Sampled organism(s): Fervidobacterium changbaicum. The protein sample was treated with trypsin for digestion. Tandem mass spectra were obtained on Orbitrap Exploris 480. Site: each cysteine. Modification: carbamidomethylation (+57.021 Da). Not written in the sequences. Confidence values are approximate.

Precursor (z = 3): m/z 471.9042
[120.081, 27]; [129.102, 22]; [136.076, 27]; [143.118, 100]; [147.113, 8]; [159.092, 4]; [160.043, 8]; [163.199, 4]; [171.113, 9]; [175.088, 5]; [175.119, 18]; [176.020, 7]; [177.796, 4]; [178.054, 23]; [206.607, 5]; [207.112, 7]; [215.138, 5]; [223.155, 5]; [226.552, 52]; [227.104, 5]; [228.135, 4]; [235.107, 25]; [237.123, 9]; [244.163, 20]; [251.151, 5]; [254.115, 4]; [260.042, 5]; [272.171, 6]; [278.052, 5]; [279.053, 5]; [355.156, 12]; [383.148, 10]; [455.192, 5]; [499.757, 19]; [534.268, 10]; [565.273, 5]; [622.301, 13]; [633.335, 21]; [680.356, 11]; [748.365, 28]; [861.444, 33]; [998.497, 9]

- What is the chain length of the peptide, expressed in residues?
  13 residues.

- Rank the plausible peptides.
  GIGGMHLDVMVER (0.99)

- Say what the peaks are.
  143.118  a2
171.113  b2
175.119  y1
223.155  int HL-CO
228.135  b3
251.151  int HL
383.148  int GGMH
499.757  y8++
534.268  y4
565.273  y9++
622.301  y11++
633.335  y5
748.365  y6
861.444  y7
998.497  y8